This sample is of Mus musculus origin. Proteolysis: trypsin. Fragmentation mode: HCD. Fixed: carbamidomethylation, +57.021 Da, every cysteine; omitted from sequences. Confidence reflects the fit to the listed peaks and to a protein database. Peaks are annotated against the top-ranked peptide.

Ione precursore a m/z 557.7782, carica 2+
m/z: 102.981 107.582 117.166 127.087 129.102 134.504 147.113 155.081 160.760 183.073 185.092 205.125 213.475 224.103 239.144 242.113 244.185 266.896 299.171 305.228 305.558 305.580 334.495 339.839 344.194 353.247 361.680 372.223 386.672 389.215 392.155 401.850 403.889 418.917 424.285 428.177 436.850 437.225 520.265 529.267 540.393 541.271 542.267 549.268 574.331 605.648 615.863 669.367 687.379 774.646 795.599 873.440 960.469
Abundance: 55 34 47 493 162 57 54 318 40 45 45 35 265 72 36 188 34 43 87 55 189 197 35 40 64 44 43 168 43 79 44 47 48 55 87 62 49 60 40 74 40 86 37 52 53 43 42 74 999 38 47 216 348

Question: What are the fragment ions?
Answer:
y1 147.113
y4 389.215
y6 574.331
y7 687.379
y7++ 344.194
y9 873.440
y9++ 437.225
y10 960.469
y11++ 529.267
b2 155.081
b3 242.113
b5 428.177
y1-H2O 129.102
y11-H2O++ 520.265
b3-H2O 224.103
a2 127.087
prec-NH3++ 549.268
internal-PS 185.092
internal-P(ox)GK 299.171
internal-P(ox)GKNGA 541.271

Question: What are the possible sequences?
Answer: GPSGEP(ox)GKNGAK
Confidence: fairly high

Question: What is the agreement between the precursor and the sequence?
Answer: We calculate m/z 557.7780, so the error is +0.4 ppm.

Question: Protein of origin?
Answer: Collagen alpha-1(III) chain (Col3a1, P08121), residues 428 to 439.